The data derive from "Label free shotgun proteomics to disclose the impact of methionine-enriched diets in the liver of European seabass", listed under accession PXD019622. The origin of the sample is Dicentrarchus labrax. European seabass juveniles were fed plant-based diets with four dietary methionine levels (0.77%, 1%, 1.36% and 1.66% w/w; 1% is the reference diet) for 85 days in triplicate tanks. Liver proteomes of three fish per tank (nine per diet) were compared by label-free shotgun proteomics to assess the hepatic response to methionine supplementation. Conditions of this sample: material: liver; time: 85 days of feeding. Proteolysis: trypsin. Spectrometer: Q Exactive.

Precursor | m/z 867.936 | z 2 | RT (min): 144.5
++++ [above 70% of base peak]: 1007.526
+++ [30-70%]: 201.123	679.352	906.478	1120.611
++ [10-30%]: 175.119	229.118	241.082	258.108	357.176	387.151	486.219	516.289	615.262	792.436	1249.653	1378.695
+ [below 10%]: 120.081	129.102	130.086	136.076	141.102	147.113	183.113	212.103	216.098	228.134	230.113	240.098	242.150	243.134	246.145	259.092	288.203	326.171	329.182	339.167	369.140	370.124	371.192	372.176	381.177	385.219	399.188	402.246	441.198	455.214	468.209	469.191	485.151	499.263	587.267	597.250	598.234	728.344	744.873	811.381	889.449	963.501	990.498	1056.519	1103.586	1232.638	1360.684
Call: DLQEEITNLYNNIR
Match confidence: firm, 99%
Modifications: none
Chemical formula: C74H119N21O27
Cleavages seen: 12 of 13
Neutral mass: 1733.857 Da
Peak labels:
  136.08 Imm-Y
  175.12 y(1)
  201.12 a(2)
  216.10 internal TN
  228.13 internal NL
  229.12 b(2)
  230.11 internal QE-CO
  240.10 internal QE-H2O
  241.08 internal EE-H2O
  242.15 internal LQ
  243.13 internal EI
  258.11 internal QE
  259.09 internal EE
  288.20 y(2)
  329.18 a(3)
  339.17 b(3)-H2O
  357.18 b(3)
  369.14 internal QEE-H2O
  371.19 internal LQE
  372.18 internal EEI
  385.22 y(3)-NH3
  387.15 internal QEE
  402.25 y(3)
  468.21 b(4)-H2O
  469.19 b(4)-NH3
  486.22 b(4)
  499.26 y(4)-NH3
  516.29 y(4)
  587.27 a(5)
  597.25 b(5)-H2O
  598.23 b(5)-NH3
  615.26 b(5)
  679.35 y(5)
  728.34 b(6)
  744.87 y(12)-H2O 2+
  792.44 y(6)
  811.38 b(7)-H2O
  889.45 y(7)-NH3
  906.48 y(7)
  990.50 y(8)-NH3
  1007.53 y(8)
  1056.52 b(9)
  1103.59 y(9)-NH3
  1120.61 y(9)
  1249.65 y(10)
  1360.68 y(11)-H2O
  1378.70 y(11)